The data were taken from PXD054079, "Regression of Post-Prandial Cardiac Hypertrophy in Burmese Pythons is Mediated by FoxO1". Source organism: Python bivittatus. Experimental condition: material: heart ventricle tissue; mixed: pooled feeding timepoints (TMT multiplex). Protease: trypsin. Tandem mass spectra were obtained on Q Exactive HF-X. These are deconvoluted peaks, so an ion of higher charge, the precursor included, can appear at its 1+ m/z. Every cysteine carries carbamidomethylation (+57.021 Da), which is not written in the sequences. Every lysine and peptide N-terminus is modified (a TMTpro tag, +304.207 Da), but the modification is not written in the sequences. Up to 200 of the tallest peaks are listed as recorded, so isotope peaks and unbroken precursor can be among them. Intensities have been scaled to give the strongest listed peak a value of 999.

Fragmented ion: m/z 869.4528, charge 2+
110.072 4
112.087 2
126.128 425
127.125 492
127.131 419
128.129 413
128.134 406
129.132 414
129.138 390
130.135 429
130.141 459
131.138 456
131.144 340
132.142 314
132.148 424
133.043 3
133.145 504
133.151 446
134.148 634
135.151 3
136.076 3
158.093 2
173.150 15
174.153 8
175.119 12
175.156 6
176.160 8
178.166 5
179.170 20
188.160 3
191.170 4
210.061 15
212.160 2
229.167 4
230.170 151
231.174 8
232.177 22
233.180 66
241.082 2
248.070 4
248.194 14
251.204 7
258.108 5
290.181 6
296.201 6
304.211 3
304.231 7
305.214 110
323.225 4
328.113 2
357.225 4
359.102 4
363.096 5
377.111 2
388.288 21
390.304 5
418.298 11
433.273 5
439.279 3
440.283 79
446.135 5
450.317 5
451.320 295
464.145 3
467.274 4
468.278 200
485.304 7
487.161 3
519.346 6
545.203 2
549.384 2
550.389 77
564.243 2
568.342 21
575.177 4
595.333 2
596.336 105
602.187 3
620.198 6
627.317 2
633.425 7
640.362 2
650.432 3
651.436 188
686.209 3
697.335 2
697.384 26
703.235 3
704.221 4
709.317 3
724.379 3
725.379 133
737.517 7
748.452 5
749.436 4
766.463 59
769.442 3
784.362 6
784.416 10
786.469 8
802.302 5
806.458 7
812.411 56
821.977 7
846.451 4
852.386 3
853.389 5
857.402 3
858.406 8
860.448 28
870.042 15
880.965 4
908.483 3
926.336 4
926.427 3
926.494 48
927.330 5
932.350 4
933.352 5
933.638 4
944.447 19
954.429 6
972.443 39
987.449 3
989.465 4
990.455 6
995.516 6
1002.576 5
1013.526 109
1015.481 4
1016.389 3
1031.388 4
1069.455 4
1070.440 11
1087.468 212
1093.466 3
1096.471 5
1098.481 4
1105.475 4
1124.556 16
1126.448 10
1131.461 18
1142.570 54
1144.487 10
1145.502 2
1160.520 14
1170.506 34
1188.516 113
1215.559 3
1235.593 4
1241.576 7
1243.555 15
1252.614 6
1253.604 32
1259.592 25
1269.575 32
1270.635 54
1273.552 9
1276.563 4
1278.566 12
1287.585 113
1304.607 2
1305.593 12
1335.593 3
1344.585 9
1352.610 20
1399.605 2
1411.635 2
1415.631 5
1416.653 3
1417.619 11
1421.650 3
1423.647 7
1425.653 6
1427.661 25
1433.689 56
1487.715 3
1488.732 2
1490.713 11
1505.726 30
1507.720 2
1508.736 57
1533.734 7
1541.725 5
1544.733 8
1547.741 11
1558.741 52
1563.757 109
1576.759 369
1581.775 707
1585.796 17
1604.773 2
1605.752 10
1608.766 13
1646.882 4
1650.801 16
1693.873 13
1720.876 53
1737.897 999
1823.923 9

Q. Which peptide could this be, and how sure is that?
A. YQESCDTVK
Chance of being right: 0.99

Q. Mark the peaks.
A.
451.320,y1
550.389,y2
651.436,y3
766.463,y4
926.494,y5
1013.526,y6
1142.570,y7
1270.635,y8
468.278,b1
596.336,b2
725.379,b3
812.411,b4
972.443,b5
1087.468,b6
1188.516,b7
1287.585,b8
633.425,y3-H2O
748.452,y4-H2O
749.436,y4-NH3
908.483,y5-H2O
995.516,y6-H2O
1124.556,y7-H2O
1252.614,y8-H2O
1253.604,y8-NH3
954.429,b5-H2O
1069.455,b6-H2O
1070.440,b6-NH3
1170.506,b7-H2O
1269.575,b8-H2O
440.283,a1
568.342,a2
697.384,a3
784.416,a4
944.447,a5
1160.520,a7
1259.592,a8
860.448,parent-H2O++
1737.897,parent
248.070,int SC
258.108,int QE
359.102,int ESC-H2O
363.096,int SCD
377.111,int ESC
464.145,int SCDT
133.043,Imm-C(cam)
136.076,Imm-Y
305.214,tag ion
126.128,reporter ion
127.125,reporter ion
127.131,reporter ion
128.129,reporter ion
128.134,reporter ion
129.132,reporter ion
129.138,reporter ion
130.135,reporter ion
130.141,reporter ion
131.138,reporter ion
131.144,reporter ion
132.142,reporter ion
132.148,reporter ion
133.145,reporter ion
133.151,reporter ion
134.148,reporter ion
135.151,reporter ion